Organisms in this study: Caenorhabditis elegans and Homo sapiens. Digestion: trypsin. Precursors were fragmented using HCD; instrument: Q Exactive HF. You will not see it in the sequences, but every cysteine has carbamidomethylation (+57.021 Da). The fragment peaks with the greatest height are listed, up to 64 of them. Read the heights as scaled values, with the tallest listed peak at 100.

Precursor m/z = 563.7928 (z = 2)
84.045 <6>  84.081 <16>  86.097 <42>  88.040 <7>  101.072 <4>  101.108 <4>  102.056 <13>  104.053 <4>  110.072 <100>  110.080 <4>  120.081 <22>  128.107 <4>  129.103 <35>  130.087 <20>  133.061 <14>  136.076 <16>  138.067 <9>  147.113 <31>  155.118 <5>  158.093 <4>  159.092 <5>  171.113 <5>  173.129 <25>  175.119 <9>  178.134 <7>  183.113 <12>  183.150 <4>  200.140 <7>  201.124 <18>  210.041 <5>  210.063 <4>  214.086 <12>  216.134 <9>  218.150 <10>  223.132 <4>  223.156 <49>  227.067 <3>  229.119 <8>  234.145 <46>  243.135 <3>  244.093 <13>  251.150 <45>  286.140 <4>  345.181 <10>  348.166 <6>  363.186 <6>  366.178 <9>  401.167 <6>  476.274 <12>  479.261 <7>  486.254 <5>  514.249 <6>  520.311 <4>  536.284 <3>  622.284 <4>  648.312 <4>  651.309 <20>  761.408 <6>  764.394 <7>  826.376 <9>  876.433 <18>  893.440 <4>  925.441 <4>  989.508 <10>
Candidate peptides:
1. HLDLGDLESK: 0.99
Modified residues: none
Molecular formula: C48H79N13O18
Calculated monoisotopic mass: 1125.5666 Da
Precursor error: +3.9 ppm
Residues the ladder does not order: none
Peak annotations:
84.045 <6>[immonium E-H2O]  84.081 <16>[immonium K-NH3]  86.097 <42>[immonium L/I]  88.040 <7>[immonium D]  101.072 <4>[n/a]  101.108 <4>[immonium K]  102.056 <13>[immonium E]  104.053 <4>[n/a]  110.072 <100>[immonium H]  110.080 <4>[n/a]  120.081 <22>[n/a]  128.107 <4>[n/a]  129.103 <35>[y1-H2O]  130.087 <20>[y1-NH3]  133.061 <14>[n/a]  136.076 <16>[n/a]  138.067 <9>[n/a]  147.113 <31>[y1]  155.118 <5>[n/a]  158.093 <4>[n/a]  159.092 <5>[n/a]  171.113 <5>[internal-LG]  173.129 <25>[n/a]  175.119 <9>[n/a]  178.134 <7>[n/a]  183.113 <12>[n/a]  183.150 <4>[n/a]  200.140 <7>[n/a]  201.124 <18>[internal-LD-CO]  210.041 <5>[n/a]  210.063 <4>[n/a]  214.086 <12>[n/a]  216.134 <9>[y2-H2O]  218.150 <10>[n/a]  223.132 <4>[n/a]  223.156 <49>[a2]  227.067 <3>[n/a]  229.119 <8>[internal-LD]  234.145 <46>[y2]  243.135 <3>[internal-LE]  244.093 <13>[n/a]  251.150 <45>[b2]  286.140 <4>[internal-DLG]  345.181 <10>[y3-H2O]  348.166 <6>[b3-H2O]  363.186 <6>[y3]  366.178 <9>[b3]  401.167 <6>[internal-DLGD]  476.274 <12>[y4]  479.261 <7>[b4]  486.254 <5>[y9-H2O 2+]  514.249 <6>[n/a]  520.311 <4>[n/a]  536.284 <3>[b5]  622.284 <4>[n/a]  648.312 <4>[n/a]  651.309 <20>[b6]  761.408 <6>[y7]  764.394 <7>[b7]  826.376 <9>[n/a]  876.433 <18>[y8]  893.440 <4>[b8]  925.441 <4>[n/a]  989.508 <10>[y9]